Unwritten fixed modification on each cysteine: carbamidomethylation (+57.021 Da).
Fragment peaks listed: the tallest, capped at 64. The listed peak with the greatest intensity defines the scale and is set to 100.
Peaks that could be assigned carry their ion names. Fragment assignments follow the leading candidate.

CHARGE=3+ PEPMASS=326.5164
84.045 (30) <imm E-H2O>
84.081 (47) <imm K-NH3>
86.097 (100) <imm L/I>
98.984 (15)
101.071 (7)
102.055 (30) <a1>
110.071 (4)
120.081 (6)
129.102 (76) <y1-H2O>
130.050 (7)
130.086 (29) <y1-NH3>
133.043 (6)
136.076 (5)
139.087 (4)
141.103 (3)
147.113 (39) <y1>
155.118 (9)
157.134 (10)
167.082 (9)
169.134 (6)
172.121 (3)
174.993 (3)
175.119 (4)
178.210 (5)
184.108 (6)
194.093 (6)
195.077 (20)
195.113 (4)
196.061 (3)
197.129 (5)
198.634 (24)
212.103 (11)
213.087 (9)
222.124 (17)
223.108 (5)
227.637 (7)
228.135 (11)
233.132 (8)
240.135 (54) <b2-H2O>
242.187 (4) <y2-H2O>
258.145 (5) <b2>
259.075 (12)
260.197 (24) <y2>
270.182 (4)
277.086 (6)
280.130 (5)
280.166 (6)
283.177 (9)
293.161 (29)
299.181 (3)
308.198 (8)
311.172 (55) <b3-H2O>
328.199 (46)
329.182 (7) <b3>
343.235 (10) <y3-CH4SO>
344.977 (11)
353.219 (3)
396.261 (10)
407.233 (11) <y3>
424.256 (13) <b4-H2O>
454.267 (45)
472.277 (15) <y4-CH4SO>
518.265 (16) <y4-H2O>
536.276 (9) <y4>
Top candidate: EKAIEM[Oxidation]LK (99%)
Elemental formula: C42H76N10O14S
Neutral mass: 976.527 Da
Residues whose order the peaks leave open: E1-K2

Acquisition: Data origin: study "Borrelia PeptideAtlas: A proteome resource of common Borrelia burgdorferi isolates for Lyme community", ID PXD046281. The origin of the sample is Borreliella burgdorferi. Conditions of this sample: run type: fraction series; strain: B31-5A4; extract: total proteome, high pH reversed-phase fractionation; fraction: fraction 13.